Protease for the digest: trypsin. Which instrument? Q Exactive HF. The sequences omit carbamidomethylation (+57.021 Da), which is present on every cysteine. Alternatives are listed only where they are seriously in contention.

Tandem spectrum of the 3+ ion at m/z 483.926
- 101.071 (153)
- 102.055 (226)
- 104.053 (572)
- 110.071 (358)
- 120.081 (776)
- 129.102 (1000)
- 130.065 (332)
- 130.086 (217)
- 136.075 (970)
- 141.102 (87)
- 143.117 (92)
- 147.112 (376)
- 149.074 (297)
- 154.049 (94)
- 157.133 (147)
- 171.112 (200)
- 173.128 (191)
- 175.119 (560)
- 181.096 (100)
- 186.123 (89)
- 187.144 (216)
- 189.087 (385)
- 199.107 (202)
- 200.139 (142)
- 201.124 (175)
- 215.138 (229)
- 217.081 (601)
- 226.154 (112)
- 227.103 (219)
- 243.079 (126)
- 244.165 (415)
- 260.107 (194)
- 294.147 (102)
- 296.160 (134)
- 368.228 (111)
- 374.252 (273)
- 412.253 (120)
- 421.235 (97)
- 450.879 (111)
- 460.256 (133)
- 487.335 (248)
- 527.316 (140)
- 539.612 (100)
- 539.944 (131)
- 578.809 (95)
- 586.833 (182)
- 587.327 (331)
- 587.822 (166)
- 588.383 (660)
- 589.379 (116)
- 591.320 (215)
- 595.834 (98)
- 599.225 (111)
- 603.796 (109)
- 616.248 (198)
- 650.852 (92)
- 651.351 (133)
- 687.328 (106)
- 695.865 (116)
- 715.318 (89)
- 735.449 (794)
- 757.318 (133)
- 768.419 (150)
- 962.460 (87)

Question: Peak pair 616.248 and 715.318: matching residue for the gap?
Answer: gap=99.070; residue=valine (V); residue mass=99.068

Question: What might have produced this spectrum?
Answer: MQQNNVFTIAKR
Confidence: very strong
Next best: none

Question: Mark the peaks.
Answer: y1 at 175.119, y3 at 374.252, y4 at 487.335, y5 at 588.383, y6 at 735.449, y6++ at 368.228, y10++ at 595.834, b2 at 260.107, b5 at 616.248, b6 at 715.318, y10-H2O++ at 586.833, y10-NH3++ at 587.327, y11-H2O++ at 650.852, y11-NH3++ at 651.351, b2-NH3 at 243.079, b5-NH3 at 599.225, a6 at 687.328, Q immonium at 101.071, M immonium at 104.053, F immonium at 120.081

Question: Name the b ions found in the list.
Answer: b2, b5 and b6.